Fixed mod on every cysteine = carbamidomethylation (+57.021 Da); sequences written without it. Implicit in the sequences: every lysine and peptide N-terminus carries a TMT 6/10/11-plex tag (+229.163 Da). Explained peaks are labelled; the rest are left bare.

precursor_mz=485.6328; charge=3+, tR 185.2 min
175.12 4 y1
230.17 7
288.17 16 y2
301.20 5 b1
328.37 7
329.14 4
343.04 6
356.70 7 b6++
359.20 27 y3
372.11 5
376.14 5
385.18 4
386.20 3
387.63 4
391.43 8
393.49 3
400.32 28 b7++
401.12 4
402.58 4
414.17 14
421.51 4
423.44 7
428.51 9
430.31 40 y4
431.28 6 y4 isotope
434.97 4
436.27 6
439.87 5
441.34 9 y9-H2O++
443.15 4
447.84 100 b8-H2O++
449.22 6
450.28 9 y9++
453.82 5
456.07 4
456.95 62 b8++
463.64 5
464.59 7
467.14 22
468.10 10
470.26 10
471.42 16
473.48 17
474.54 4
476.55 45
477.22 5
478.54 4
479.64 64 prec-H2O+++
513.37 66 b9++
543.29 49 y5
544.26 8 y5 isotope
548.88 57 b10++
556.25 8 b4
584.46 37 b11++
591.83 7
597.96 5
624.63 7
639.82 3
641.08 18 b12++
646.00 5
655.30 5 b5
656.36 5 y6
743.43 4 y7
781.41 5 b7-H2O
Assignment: ASPAVGSILAAIR, firm
Modified residues: only the fixed ones | Formula: C62[13C]4H116N17[15N]O18 | Backbone bonds with an ion: 10 of 12 | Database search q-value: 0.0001 | Taxon: Rattus norvegicus | Neutral mass: 1453.877 Da | Residues the ladder does not order: S2-A4

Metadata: The specimen is from Rattus norvegicus. Experimental condition: strain: Han Wistar (RjHan:WI); time: 12 weeks on diet; diet: CDAA and CSAA animals mixed in one TMT plex. Enzyme used for proteolysis: trypsin. Data were collected with CID fragmentation on Orbitrap Fusion Lumos. Low-resolution MS/MS; allow 0.5 m/z on fragment masses.